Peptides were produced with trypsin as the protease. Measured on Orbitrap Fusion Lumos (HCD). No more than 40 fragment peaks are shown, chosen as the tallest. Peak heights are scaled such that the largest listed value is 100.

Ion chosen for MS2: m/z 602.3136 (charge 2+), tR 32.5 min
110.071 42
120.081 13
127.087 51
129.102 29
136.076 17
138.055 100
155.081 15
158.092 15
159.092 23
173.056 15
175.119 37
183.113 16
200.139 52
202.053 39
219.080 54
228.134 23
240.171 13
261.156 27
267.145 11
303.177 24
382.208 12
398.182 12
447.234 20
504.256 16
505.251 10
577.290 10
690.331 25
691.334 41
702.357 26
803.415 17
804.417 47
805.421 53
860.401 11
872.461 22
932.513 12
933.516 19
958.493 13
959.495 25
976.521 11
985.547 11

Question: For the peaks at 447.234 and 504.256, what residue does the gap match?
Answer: Delta = 57.022; match: glycine (G) (residue mass 57.021).

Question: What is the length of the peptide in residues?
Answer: A total of 12 residues.

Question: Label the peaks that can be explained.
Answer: {"y3": 261.156, "y4": 447.234, "y5": 504.256, "y7": 702.357, "y9": 872.461, "y10": 985.547, "b2": 219.080, "y1-18": 129.102, "b2-64": 155.081, "imm(W)": 159.092}

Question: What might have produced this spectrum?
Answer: AM[+15.9949]IGITPGWGGK
Assignment confidence: 99%
Could also be: nothing close

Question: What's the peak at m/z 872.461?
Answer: The signal at m/z 872.461 corresponds to y9, namely the last 9 residues (GITPGWGGK), charge 1+.

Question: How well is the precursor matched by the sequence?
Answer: Error +0.7 ppm vs. calculated m/z 602.3132.

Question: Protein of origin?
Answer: glutamate dehydrogenase [NAD(P)(+)] (GDH, A0A0B5CZE6), residues 285 to 296; the same sequence is also encoded elsewhere (other genes: 1).

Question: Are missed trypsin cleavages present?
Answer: Zero missed sites.